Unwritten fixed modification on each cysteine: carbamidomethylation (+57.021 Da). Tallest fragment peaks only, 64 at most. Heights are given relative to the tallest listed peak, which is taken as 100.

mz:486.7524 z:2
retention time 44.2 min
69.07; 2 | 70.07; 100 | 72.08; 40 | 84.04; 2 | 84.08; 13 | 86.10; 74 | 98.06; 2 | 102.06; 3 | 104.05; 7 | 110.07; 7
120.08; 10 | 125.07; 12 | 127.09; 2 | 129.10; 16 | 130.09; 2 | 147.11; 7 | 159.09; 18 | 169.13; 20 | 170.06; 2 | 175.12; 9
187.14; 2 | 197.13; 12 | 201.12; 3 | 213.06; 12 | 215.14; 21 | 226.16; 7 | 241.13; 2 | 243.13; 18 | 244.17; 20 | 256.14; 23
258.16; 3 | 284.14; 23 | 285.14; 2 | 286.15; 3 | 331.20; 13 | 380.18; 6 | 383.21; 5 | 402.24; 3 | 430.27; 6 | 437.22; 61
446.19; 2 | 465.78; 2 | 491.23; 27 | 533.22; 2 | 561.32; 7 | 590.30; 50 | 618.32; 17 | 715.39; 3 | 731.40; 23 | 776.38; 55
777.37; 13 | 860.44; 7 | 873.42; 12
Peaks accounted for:
70.07 imm. P
437.22 y7++
776.38 y6+
590.30 y5+
72.08 imm. V
491.23 y4+
256.14 int PW-CO
284.14 int PW
244.17 y2+
169.13 a2+
159.09 imm. W
129.10 y1-H2O+
84.08 imm. K-NH3
331.20 y3+
197.13 b2+
873.42 y7+
147.11 y1+
226.16 y2-H2O+
380.18 y6-NH3++
383.21 b3+
258.16 int WV-CO
286.15 int WV
533.22 int WVCS
446.19 int WVC
130.09 y1-NH3+
Ranked matches:
  VPWVCSPK [99%]
Mods: only the fixed ones; Formula: C45H69N11O11S; Calculated monoisotopic mass: 971.4899 Da; Mass error: +0.4 ppm; Backbone bonds with an ion: 7 of 7; From protein: Uncharacterized protein (DPMN_017991, A0A9D4NHY1); Organism: Dreissena polymorpha; Precursor neutral mass: 971.490 Da; Stretches of unproven order: none

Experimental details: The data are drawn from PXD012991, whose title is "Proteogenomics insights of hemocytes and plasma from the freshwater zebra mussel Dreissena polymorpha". Sample origin: Dreissena polymorpha. Cleavage enzyme: trypsin. Instrument: Q Exactive.